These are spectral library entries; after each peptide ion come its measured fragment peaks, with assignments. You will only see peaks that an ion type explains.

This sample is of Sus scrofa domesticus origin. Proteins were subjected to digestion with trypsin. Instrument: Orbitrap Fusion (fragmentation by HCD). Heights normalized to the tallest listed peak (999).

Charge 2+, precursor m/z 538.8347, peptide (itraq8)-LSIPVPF
166.087	559	y1
263.139	381	y2
390.297	114	a1
418.292	999	b1
487.312	105	b2-18
505.325	128	b2
590.414	44	a3
600.399	95	b3-18
618.407	113	b3
P(correct): 0.90

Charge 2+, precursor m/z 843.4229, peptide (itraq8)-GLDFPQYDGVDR
136.076	337	imm Y
175.119	999	y1
273.120	134	y2-17
362.229	380	b1
446.237	932	y4
447.316	136	a2
475.316	175	b2
590.340	646	b3
709.417	123	a4
737.403	212	b4
949.438	299	y8
1096.508	451	y9
P(correct): 0.99

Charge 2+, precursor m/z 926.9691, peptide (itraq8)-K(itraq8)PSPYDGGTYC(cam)
133.043	59	imm C(cam)
136.076	218	imm Y
179.049	478	y1
233.128	96	int. PY-28
261.123	44	int. PY
342.112	307	y2
376.151	257	int. PYD
560.234	118	int. PSPYD
591.365	50	b5^2
648.870	270	b6^2
677.380	55	b7^2
705.891	139	b8^2
709.509	145	a1
737.503	999	b1
747.417	142	b9-18^2
756.421	50	b9^2
903.575	60	b3-18
932.346	151	y8
1116.429	91	y10
P(correct): 0.99

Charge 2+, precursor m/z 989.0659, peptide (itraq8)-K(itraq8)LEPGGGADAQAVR
175.120	287	y1
328.195	52	y3-17
345.223	63	y3
455.188	59	int. PGGGAD
544.320	999	y5
709.510	76	a1
717.413	100	b9^2
737.502	467	b1
816.961	71	b11^2
844.432	67	y9
850.585	220	b2
901.451	62	y10
951.635	82	a3
979.631	333	b3
980.046	60	parent-18^2
981.490	77	y11-17
998.502	920	y11
1109.531	116	y12-18
1127.550	234	y12
1240.630	466	y13
1433.806	94	b9
P(correct): 0.99

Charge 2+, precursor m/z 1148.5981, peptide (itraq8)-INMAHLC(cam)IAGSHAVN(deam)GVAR
110.072	118	imm H
175.119	183	y1
390.298	66	a1
402.246	999	y4
418.293	420	b1
517.272	106	y5
532.336	439	b2
635.377	105	a3
663.378	310	b3
687.372	67	y7
706.419	68	a4
734.413	295	b4
824.438	67	y8
843.471	113	a5
871.470	224	b5
911.456	44	y9
968.483	162	y10
984.549	81	b6
1039.528	170	y11
1144.583	52	b7
1152.603	82	y12
1312.643	211	y13
1425.707	153	y14
1562.773	130	y15
1633.814	53	y16
1878.908	48	y18
P(correct): 0.99